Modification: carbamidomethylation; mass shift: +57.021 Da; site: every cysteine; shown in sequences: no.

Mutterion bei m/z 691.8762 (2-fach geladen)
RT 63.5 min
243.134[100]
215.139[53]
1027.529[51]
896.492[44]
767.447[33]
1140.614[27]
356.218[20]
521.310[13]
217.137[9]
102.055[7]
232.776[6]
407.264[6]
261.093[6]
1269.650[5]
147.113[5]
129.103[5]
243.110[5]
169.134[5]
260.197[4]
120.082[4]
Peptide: LEIMEFVNFLK
Estimated probability: 0.75
Also possible: IEIMEFVNFLK - 0.20
Neutral mass: 1381.738 Da
Interpreted peaks (first sequence): 102.055 (immonium E), 120.082 (immonium F), 129.103 (y1-H2O), 147.113 (y1), 215.139 (a2), 243.134 (b2), 260.197 (y2), 261.093 (ME internal), 356.218 (b3), 407.264 (y3), 521.310 (y4), 767.447 (y6), 896.492 (y7), 1027.529 (y8), 1140.614 (y9), 1269.650 (y10)

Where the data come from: Sample conditions: material: salivary glands (mature females); extract: soluble protein, trypsin digest. Digested with trypsin. Recorded on Q Exactive Plus.